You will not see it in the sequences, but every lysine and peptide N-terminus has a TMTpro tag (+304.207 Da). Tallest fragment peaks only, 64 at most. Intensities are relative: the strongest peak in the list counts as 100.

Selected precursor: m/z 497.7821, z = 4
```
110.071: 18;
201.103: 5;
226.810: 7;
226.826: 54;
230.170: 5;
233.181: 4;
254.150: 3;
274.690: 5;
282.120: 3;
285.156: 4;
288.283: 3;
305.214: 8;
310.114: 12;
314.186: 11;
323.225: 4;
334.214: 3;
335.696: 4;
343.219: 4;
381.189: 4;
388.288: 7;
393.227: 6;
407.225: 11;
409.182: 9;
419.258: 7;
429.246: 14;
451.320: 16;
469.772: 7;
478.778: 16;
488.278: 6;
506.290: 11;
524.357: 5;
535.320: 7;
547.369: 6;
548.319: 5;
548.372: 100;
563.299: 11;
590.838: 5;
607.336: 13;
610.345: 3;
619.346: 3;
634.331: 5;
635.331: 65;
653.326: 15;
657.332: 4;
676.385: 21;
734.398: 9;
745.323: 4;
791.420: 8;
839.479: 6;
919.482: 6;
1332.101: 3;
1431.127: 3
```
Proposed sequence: GGSEVGQLVGN(+0.98)HPK [0.95]
Modifications: deamidation on N11 | Calculated mass: 1987.0984 Da | Matched intensity: 60% | Backbone bonds with an ion: 11 of 13 | Neutral mass: 1987.099 Da | Residues whose order the peaks leave open: G1-G2, G10-N11
Labelled peaks:
```
110.071: 18 "immonium H";
201.103: 5 "?";
226.810: 7 "?";
226.826: 54 "?";
230.170: 5 "?";
233.181: 4 "?";
254.150: 3 "?";
274.690: 5 "y2^2+";
282.120: 3 "?";
285.156: 4 "internal VGQ";
288.283: 3 "?";
305.214: 8 "whole tag";
310.114: 12 "internal GN(+0.98)H";
314.186: 11 "?";
323.225: 4 "?";
334.214: 3 "?";
335.696: 4 "?";
343.219: 4 "y3^2+";
381.189: 4 "?";
388.288: 7 "?";
393.227: 6 "?";
407.225: 11 "?";
409.182: 9 "internal VGN(+0.98)H";
419.258: 7 "b2";
429.246: 14 "y5^2+";
451.320: 16 "y1";
469.772: 7 "?";
478.778: 16 "y6^2+";
488.278: 6 "b3-18";
506.290: 11 "b3";
524.357: 5 "?";
535.320: 7 "y7^2+";
547.369: 6 "?";
548.319: 5 "?";
548.372: 100 "y2";
563.299: 11 "?";
590.838: 5 "y8-17^2+";
607.336: 13 "a4";
610.345: 3 "?";
619.346: 3 "y9-17^2+";
634.331: 5 "?";
635.331: 65 "b4";
653.326: 15 "?";
657.332: 4 "?";
676.385: 21 "?";
734.398: 9 "b5";
745.323: 4 "?";
791.420: 8 "b6";
839.479: 6 "?";
919.482: 6 "b7";
1332.101: 3 "?";
1431.127: 3 "?"
```

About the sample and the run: The protease used was trypsin. Measurements were performed with Orbitrap Fusion Lumos as the instrument.